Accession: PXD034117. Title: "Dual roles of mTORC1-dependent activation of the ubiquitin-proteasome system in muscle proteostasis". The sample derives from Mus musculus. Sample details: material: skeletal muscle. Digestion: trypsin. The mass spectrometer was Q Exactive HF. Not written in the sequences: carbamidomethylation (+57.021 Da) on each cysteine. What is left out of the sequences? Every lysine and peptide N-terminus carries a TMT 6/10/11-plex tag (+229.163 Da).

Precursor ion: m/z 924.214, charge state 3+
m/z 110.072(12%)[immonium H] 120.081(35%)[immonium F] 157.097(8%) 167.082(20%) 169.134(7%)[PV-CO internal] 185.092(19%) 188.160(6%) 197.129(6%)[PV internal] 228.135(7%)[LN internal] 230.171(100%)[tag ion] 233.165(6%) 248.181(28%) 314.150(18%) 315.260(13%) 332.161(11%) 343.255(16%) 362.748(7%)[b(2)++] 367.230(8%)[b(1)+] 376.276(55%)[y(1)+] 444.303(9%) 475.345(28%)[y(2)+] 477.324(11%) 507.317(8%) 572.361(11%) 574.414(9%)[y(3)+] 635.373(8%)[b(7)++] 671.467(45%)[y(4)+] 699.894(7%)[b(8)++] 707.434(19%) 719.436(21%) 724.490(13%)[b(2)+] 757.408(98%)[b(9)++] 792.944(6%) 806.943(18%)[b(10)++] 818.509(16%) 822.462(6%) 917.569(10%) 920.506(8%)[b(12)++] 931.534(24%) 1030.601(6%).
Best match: HKPAFTEEDVLNIFPVVK (prob. 0.99)
Elemental formula: C122[13C]12H211N26[15N]3O33; Cleavages seen: 11 of 17; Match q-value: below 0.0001; Measured neutral mass: 2769.620 Da